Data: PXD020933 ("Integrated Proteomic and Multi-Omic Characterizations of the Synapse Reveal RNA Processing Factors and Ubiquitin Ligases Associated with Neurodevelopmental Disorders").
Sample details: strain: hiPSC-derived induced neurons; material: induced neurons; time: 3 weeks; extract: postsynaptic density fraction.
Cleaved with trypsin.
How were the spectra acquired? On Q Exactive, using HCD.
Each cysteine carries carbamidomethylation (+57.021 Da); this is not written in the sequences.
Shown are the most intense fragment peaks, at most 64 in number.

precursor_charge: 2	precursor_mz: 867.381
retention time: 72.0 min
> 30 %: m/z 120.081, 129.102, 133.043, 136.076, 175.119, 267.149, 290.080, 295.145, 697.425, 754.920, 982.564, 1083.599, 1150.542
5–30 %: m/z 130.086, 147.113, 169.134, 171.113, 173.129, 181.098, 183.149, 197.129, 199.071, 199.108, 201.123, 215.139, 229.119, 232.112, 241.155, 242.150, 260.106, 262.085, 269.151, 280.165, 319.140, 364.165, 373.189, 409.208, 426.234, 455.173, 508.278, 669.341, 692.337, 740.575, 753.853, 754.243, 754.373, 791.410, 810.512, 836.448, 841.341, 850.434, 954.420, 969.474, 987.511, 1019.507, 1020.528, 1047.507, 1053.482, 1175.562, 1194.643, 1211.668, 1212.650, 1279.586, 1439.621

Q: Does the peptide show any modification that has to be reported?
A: Nope.

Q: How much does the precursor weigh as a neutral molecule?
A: 1732.747 Da = 2 × (m/z − 1.00728).

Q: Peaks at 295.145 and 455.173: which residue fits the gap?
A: That is a gap of 160.028, so it matches cysteine (C) with carbamidomethylation (residue mass 160.031).

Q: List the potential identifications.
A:
1) FFCEPVLTEEYHY | 0.99

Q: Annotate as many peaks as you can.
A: 120.081 Imm-F, 133.043 Imm-C(cam), 136.076 Imm-Y, 267.149 a2+, 295.145 b2+, 319.140 y2+, 455.173 b3+, 669.341 internal PVLTEE, 841.341 y6+, 954.420 y7+, 1053.482 y8+, 1150.542 y9+, 1279.586 y10+, 1439.621 y11+

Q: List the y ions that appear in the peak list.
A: y2, y6, y7, y8, y9, y10 and y11.

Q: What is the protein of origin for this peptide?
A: Formin-like protein 2 (FMNL2, Q96PY5, Homo sapiens), residues 1074 to 1086; it is shared, with other genes numbering 1.

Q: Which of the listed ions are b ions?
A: b2 and b3.